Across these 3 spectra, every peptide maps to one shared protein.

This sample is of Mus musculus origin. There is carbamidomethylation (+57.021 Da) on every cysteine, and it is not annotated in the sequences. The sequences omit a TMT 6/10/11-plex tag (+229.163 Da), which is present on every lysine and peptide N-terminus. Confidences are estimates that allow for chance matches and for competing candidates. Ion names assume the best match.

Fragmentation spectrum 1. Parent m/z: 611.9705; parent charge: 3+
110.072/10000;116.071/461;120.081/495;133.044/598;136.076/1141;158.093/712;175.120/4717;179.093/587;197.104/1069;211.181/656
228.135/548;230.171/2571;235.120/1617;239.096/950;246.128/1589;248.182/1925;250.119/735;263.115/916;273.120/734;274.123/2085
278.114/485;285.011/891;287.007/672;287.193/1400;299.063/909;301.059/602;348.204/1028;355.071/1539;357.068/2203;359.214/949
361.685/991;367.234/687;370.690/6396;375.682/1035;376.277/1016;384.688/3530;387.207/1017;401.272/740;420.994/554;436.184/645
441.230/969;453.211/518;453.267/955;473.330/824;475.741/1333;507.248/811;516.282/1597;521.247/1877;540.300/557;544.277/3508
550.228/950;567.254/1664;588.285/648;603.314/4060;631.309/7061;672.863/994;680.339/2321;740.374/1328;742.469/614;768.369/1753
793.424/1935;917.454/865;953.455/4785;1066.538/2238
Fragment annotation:
- y1 +R, 175.120
- y3 +YN(deam), 453.211
- y4 +N, 567.254
- y5 +I, 680.339
- y6 +L, 793.424
- y7 +C, 953.455
- y8 +L, 1066.538
- b1 +G, 287.193
- b3 +PC, 544.277
- b4 +S, 631.309
- b5 +H, 768.369
- b5(2+), 384.688
- b6(2+) +L, 441.230
- b7(2+) +C, 521.247
- y1-17, 158.093
- y2-17, 273.120
- y3-17, 436.184
- y4-17, 550.228
- b5-18(2+), 375.682
- a3, 516.282
- a4, 603.314
- a5, 740.374
- precursor(2+), 917.454
- int IN, 228.135
- int LC-28, 246.128
- int NY-28, 250.119
- int LC, 274.123
- int NY, 278.114
- int LCL, 387.207
- imm H, 110.072
- imm C(cam), 133.044
- imm Y, 136.076
- tag ion, 230.171
Peptide call: GPCSHLCLINYN(deam)R (very strong, 99%)

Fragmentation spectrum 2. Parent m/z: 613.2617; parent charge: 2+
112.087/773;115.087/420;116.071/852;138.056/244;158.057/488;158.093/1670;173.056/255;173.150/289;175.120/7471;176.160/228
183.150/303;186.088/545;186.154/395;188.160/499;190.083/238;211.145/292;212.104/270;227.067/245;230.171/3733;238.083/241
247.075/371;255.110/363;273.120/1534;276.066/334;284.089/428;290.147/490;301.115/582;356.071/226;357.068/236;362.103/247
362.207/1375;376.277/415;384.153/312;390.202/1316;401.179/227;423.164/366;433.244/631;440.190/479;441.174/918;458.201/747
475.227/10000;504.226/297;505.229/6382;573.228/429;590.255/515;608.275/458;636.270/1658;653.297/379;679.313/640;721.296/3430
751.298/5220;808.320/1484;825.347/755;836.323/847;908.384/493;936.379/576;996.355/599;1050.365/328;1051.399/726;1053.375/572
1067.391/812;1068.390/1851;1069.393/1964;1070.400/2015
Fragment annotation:
- y1 +R, 175.120
- y2 +N(deam), 290.147
- y4 +GQ, 475.227
- y5 +D, 590.255
- y6 +M, 721.296
- y7 +D, 836.323
- b1 +C, 390.202
- b2 +D, 505.229
- b3 +M, 636.270
- b4 +D, 751.298
- b5 +G, 808.320
- b6 +Q, 936.379
- b7 +N(deam), 1051.399
- y1-17, 158.093
- y2-17, 273.120
- y3-17, 401.179
- y4-17, 458.201
- y5-17, 573.228
- a1, 362.207
- a3, 608.275
- a6, 908.384
- int DG, 173.056
- int GQ, 186.088
- int DM, 247.075
- int DGQ, 301.115
- int DMD, 362.103
- imm R-17, 112.087
- tag ion, 230.171
Peptide call: CDMDGQN(deam)R (very strong, 99%)

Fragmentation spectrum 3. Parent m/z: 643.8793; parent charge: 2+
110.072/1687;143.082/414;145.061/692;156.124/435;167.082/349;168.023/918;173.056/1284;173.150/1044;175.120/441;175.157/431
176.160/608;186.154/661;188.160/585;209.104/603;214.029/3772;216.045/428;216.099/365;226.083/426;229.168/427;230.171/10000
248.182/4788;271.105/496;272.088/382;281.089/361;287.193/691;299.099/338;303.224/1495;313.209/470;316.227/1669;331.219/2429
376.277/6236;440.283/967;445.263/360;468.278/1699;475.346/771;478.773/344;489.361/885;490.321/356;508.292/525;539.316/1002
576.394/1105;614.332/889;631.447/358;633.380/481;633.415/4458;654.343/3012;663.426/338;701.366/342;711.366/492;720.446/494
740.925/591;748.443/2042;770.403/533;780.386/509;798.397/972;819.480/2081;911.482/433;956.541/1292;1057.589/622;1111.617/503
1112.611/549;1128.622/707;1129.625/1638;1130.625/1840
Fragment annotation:
- y1 +K, 376.277
- y2 +I, 489.361
- y3 +S, 576.394
- y4 +G, 633.415
- y5 +N(deam), 748.443
- y6 +A, 819.480
- y7 +H, 956.541
- y7(2+), 478.773
- b1 +T, 331.219
- b2 +H, 468.278
- b3 +A, 539.316
- b4 +N(deam), 654.343
- b5 +G, 711.366
- b6 +S, 798.397
- b7 +I, 911.482
- b6-18, 780.386
- a1, 303.224
- a2, 440.283
- a6, 770.403
- int GS, 145.061
- int N(deam)G, 173.056
- int HA, 209.104
- imm H, 110.072
- tag ion, 230.171
Peptide call: THAN(deam)GSIK (very strong, 99%)

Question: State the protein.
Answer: Prolow-density lipoprotein receptor-related protein 1 (Lrp1, Q91ZX7).